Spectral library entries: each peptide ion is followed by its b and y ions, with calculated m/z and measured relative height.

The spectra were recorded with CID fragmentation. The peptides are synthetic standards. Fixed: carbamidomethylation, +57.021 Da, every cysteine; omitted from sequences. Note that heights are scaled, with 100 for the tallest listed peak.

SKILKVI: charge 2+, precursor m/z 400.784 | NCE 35
132.102 | 12 = y1
216.134 | 56 = b2
231.170 | 13 = y2
329.218 | 23 = b3
335.237 | 29 = b6++
357.268 | 11 = y6++
359.265 | 18 = y3
442.302 | 17 = b4
472.349 | 43 = y4
570.397 | 18 = b5
585.433 | 100 = y5
669.466 | 42 = b6

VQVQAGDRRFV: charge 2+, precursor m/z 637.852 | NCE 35
228.134 | 7 = b2
265.155 | 2 = y2
327.203 | 3 = b3
410.725 | 3 = y7++
421.256 | 5 = y3
455.261 | 5 = b4
474.754 | 3 = y8++
505.778 | 14 = b9++
524.288 | 7 = y9++
526.298 | 3 = b5
577.357 | 53 = y4
579.312 | 19 = b10++
588.318 | 100 = y10++
692.384 | 29 = y5
698.347 | 10 = b7

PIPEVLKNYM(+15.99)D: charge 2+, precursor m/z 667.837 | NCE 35
211.144 | 4 = b2
281.080 | 1 = y2
437.239 | 2 = b4
444.144 | 2 = y3
527.800 | 1 = b9++
536.308 | 4 = b5
558.186 | 9 = y4
562.768 | 100 = y9++
601.318 | 22 = b10++
619.310 | 4 = y10++
649.392 | 18 = b6
686.281 | 4 = y5
777.487 | 2 = b7
799.365 | 4 = y6
898.434 | 3 = y7
1054.593 | 2 = b9
1124.529 | 36 = y9

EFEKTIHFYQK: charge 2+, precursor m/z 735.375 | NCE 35
275.171 | 10 = y2
277.118 | 5 = b2
406.161 | 5 = b3
438.235 | 30 = y3
468.751 | 5 = y7++
516.761 | 10 = b8++
532.798 | 43 = y8++
534.256 | 8 = b4
585.303 | 65 = y4
597.319 | 35 = y9++
598.293 | 8 = b9++
635.304 | 12 = b5
662.322 | 60 = b10++
670.854 | 100 = y10++
722.362 | 75 = y5
748.388 | 10 = b6
835.446 | 43 = y6
885.446 | 32 = b7
936.494 | 92 = y7
1032.515 | 30 = b8
1064.589 | 30 = y8
1193.631 | 10 = y9
1195.578 | 27 = b9
1323.637 | 20 = b10

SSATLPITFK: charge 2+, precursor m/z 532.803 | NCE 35
175.071 | 5 = b2
246.108 | 3 = b3
294.181 | 3 = y2
347.156 | 12 = b4
395.229 | 7 = y3
445.771 | 17 = y8++
460.240 | 25 = b5
489.287 | 2 = y9++
508.313 | 2 = y4
605.366 | 100 = y5
670.377 | 3 = b7
718.450 | 32 = y6
771.425 | 1 = b8
819.497 | 35 = y7
890.535 | 27 = y8
918.493 | 1 = b9

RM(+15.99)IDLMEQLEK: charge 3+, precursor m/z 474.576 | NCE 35
147.113 | 9 = y1
195.123 | 1 = y3++
259.153 | 2 = y4++
266.631 | 5 = b4++
276.155 | 13 = y2
304.144 | 2 = b2
323.674 | 19 = y5++
388.693 | 23 = b6++
389.239 | 55 = y3
417.228 | 6 = b3
445.736 | 22 = y7++
453.215 | 35 = b7++
503.250 | 3 = y8++
517.298 | 28 = y4
532.255 | 21 = b4
559.792 | 5 = y9++
573.786 | 30 = b9++
633.309 | 1 = y10++
638.307 | 65 = b10++
645.339 | 57 = b5
646.341 | 100 = y5
776.379 | 10 = b6
777.381 | 24 = y6
890.465 | 4 = y7
1033.480 | 1 = b8

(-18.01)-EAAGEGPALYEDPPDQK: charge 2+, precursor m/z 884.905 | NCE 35
275.171 | 3 = y2
311.135 | 1 = b4
390.198 | 1 = y3
440.178 | 5 = b5
487.251 | 4 = y4
496.222 | 1 = y8++
497.199 | 5 = b6
552.764 | 1 = y9++
584.304 | 100 = y5
594.252 | 4 = b7
636.809 | 3 = y11++
665.289 | 60 = b8
699.331 | 27 = y6
729.841 | 4 = y13++
758.352 | 15 = y14++
778.373 | 60 = b9
793.870 | 15 = y15++
828.373 | 30 = y7
829.389 | 11 = y16++
941.436 | 33 = b10
991.437 | 89 = y8
1070.479 | 14 = b11
1104.521 | 19 = y9
1175.558 | 1 = y10
1185.506 | 17 = b12
1272.611 | 9 = y11
1282.559 | 2 = b13
1329.632 | 15 = y12
1494.638 | 3 = b15
1622.697 | 2 = b16

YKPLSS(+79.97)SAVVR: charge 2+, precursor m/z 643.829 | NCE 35
266.166 | 5 = y5++
274.187 | 5 = y2
292.166 | 36 = b2
295.171 | 2 = b5++
373.256 | 4 = y3
389.218 | 4 = b3
444.293 | 3 = y4
449.723 | 11 = y8++
498.250 | 46 = y9++
502.302 | 8 = b4
531.325 | 8 = y5
556.773 | 2 = b10++
562.297 | 5 = y10++
589.334 | 3 = b5
698.323 | 3 = y6
785.355 | 5 = y7
843.365 | 1 = b7
898.439 | 14 = y8
995.492 | 100 = y9
1013.470 | 3 = b9
1112.539 | 4 = b10

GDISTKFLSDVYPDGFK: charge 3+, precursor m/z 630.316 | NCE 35
233.618 | 6 = y4++
282.145 | 10 = y5++
286.140 | 13 = b3
294.181 | 3 = y2
351.203 | 5 = y3
363.676 | 15 = y6++
373.172 | 10 = b4
375.195 | 8 = b7++
413.211 | 15 = y7++
431.737 | 8 = b8++
466.230 | 11 = y4
470.724 | 11 = y8++
474.219 | 10 = b5
475.253 | 9 = b9++
514.240 | 24 = y9++
532.767 | 27 = b10++
563.282 | 77 = y5
570.782 | 12 = y10++
582.301 | 36 = b11++
602.314 | 65 = b6
644.316 | 8 = y11++
663.832 | 32 = b12++
708.364 | 12 = y12++
712.359 | 9 = b13++
726.346 | 98 = y6
749.383 | 15 = b7
758.888 | 27 = y13++
769.872 | 50 = b14++
798.383 | 7 = b15++
802.404 | 100 = y14++
825.414 | 21 = y7
858.946 | 18 = y15++
862.467 | 23 = b8
871.917 | 28 = b16++
916.459 | 11 = y16++
940.441 | 9 = y8
949.499 | 10 = b9
1027.473 | 11 = y9
1064.526 | 9 = b10
1163.594 | 9 = b11
1326.658 | 2 = b12